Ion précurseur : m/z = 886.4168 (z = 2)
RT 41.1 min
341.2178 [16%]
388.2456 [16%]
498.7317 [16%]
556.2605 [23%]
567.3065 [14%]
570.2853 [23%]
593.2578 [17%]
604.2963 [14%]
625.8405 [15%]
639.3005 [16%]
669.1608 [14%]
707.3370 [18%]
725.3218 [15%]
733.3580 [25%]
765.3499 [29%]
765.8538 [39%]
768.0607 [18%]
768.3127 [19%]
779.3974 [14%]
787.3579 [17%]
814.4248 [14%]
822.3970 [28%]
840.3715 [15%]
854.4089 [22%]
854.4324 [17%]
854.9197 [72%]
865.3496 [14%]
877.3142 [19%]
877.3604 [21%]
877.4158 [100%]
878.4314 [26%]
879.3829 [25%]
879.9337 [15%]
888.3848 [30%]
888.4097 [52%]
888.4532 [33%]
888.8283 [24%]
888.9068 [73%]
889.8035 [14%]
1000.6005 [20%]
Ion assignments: y(12)^2 at 765.3499 | b(5) at 570.2853 | b(6) +H at 707.3370 | prec-CH4SO^2 at 854.4324 | prec-H2O^2 at 877.4158 | y(12)^2 M+1 at 765.8538
Hits: {"ELPETHQM[Oxidation]LLQTC[Carbamidomethyl]R": "very weak", "EPPWTISPC[Carbamidomethyl]C[Carbamidomethyl]RAAAR": "very weak"}

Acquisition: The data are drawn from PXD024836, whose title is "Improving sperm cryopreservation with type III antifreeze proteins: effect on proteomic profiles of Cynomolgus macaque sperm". Sample details: organism: Macaca fascicularis; material: sperm. Protease used: trypsin. The instrument used was timsTOF Pro.